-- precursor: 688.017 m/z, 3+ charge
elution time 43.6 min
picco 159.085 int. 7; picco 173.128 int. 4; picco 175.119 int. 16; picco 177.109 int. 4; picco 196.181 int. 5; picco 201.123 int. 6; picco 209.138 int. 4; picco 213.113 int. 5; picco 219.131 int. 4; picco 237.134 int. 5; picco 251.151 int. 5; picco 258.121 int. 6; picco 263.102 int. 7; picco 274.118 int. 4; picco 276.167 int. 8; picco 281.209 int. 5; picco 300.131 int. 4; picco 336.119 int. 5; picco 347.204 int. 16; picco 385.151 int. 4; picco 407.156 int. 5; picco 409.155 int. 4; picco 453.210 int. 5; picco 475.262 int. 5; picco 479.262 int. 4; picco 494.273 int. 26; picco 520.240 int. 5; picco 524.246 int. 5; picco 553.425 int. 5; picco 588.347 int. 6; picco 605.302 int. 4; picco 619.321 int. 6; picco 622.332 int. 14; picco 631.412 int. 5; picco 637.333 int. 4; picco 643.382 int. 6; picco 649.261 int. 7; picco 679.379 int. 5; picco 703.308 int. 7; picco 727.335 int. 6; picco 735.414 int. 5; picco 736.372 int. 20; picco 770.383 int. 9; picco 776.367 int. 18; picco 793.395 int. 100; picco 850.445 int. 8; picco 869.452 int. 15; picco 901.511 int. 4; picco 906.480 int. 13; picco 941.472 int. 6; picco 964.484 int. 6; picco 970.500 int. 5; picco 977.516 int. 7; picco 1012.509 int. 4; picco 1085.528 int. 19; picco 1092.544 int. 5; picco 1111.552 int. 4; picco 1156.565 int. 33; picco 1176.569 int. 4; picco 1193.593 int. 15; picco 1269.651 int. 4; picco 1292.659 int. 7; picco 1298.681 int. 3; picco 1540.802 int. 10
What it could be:
1) GSFDIIHVTDAIGNQFATR [very high]
Calculated monoisotopic mass: 2061.0280 Da; Intensity explained: 70%; Bonds covered: 14 of 18; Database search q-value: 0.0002; Measured neutral mass: 2061.029 Da; Order taken from the database: G1-D4, I6-H7
Peak annotations: int. VT-CO at 173.128, y1 at 175.119, int. VT at 201.123, int. HV-CO at 209.138, int. HV at 237.134, int. IH at 251.151, b3-H2O at 274.118, y2 at 276.167, int. GNQ at 300.131, y3 at 347.204, b4 at 407.156, int. HVTD at 453.210, int. DIIH at 479.262, y4 at 494.273, b5 at 520.240, y5-NH3 at 605.302, y5 at 622.332, y6 at 736.372, b7 at 770.383, y7-NH3 at 776.367, y7 at 793.395, b8 at 869.452, y8 at 906.480, b9 at 970.500, y9 at 977.516, b10 at 1085.528, y10 at 1092.544, b11 at 1156.565, y11-NH3 at 1176.569, y11 at 1193.593, b12 at 1269.651, y12 at 1292.659
Probable co-eluting peptide: FDFNDFLAQTR/2 at m/z 687.33, with b2 at 263.102, y4 at 475.262, y5 at 588.347, y6 at 735.414, y7 at 850.445, y8 at 964.484, y9 at 1111.552

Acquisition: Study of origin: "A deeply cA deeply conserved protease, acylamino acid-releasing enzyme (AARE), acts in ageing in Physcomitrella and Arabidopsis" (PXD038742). Experimental condition: organism: Physcomitrella patens. The enzyme used for digestion was trypsin. The peptides were measured on Q Exactive.